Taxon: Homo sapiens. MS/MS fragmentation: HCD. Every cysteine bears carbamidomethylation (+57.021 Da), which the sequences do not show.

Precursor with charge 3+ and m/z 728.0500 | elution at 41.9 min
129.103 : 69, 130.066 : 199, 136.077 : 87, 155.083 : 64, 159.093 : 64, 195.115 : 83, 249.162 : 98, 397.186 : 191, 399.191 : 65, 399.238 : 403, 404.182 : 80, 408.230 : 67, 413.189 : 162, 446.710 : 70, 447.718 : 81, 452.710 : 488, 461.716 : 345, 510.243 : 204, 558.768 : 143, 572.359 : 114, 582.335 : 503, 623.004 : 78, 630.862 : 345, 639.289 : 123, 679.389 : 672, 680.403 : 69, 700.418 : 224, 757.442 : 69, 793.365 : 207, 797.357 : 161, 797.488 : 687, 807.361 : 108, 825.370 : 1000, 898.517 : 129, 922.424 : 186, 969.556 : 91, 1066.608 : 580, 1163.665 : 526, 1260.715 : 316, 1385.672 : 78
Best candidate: REHESWPPPPATPGAGGLAVR - 99%
Modified residues: none | Theoretical neutral mass: 2181.1079 Da | Precursor error: +9.3 ppm | From protein: N-acetylglucosamine-1-phosphodiester alpha-N-acetylglucosaminidase (NAGPA, Q9UK23) | Residues: 59-79 | Organism: Homo sapiens | Stretches of unproven order: R1-S5, G14-A15, G16-R21
Peak annotations:
int. PG	155.083
imm(W)	159.093
int. PP	195.115
y9++	399.238
b6-H2O++	404.182
b6++	413.189
b7-H2O++	452.710
b7++	461.716
b8++	510.243
b9++	558.768
y6	572.359
y13++	582.335
y14++	630.862
b5	639.289
y15++	679.389
y8	700.418
b6-H2O	807.361
b6	825.370
y10	898.517
b7	922.424
y11	969.556
y12	1066.608
y13	1163.665
y14	1260.715
b12	1385.672